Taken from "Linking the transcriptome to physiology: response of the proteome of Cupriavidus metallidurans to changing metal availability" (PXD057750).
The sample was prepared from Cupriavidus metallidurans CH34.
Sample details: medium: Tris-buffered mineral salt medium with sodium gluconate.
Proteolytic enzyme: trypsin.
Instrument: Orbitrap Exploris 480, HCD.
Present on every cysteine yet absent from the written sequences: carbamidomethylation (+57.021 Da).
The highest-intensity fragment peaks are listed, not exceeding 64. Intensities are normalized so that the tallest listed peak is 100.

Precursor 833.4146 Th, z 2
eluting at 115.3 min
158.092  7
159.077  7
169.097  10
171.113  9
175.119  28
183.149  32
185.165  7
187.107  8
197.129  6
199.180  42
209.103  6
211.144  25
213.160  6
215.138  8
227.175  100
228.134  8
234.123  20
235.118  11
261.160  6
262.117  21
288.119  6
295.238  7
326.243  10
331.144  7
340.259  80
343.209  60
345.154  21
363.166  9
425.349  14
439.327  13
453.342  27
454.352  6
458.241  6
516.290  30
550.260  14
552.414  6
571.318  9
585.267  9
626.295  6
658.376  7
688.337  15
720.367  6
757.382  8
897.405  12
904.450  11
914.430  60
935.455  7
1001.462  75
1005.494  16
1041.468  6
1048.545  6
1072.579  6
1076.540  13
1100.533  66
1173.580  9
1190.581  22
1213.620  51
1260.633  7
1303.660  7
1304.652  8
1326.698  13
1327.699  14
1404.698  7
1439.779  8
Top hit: NFTLNATFADIDPAR (high)
Modifications: none | Calculated mass: 1664.8158 Da | Precursor mass error: -0.7 ppm | Bond coverage: 11 of 14 | From protein: Intracellular protease/amidase/DJ-1/PfpI family (Rmet_0310, Q1LRN0) | Position in protein: 82-96 | Species: Cupriavidus metallidurans
Matched peaks:
158.092  7 (y1-NH3)
159.077  7 (?)
169.097  10 (?)
171.113  9 (?)
175.119  28 (y1)
183.149  32 (?)
185.165  7 (?)
187.107  8 (?)
197.129  6 (?)
199.180  42 (?)
209.103  6 (?)
211.144  25 (?)
213.160  6 (?)
215.138  8 (?)
227.175  100 (?)
228.134  8 (?)
234.123  20 (a2)
235.118  11 (?)
261.160  6 (?)
262.117  21 (b2)
288.119  6 (?)
295.238  7 (?)
326.243  10 (?)
331.144  7 (?)
340.259  80 (?)
343.209  60 (y3)
345.154  21 (b3-H2O)
363.166  9 (b3)
425.349  14 (?)
439.327  13 (?)
453.342  27 (?)
454.352  6 (?)
458.241  6 (y4)
516.290  30 (?)
550.260  14 (?)
552.414  6 (?)
571.318  9 (y5)
585.267  9 (?)
626.295  6 (?)
658.376  7 (?)
688.337  15 (?)
720.367  6 (?)
757.382  8 (y7)
897.405  12 (?)
904.450  11 (y8)
914.430  60 (?)
935.455  7 (?)
1001.462  75 (?)
1005.494  16 (y9)
1041.468  6 (?)
1048.545  6 (?)
1072.579  6 (?)
1076.540  13 (y10)
1100.533  66 (?)
1173.580  9 (?)
1190.581  22 (y11)
1213.620  51 (?)
1260.633  7 (?)
1303.660  7 (y12)
1304.652  8 (?)
1326.698  13 (?)
1327.699  14 (?)
1404.698  7 (y13)
1439.779  8 (?)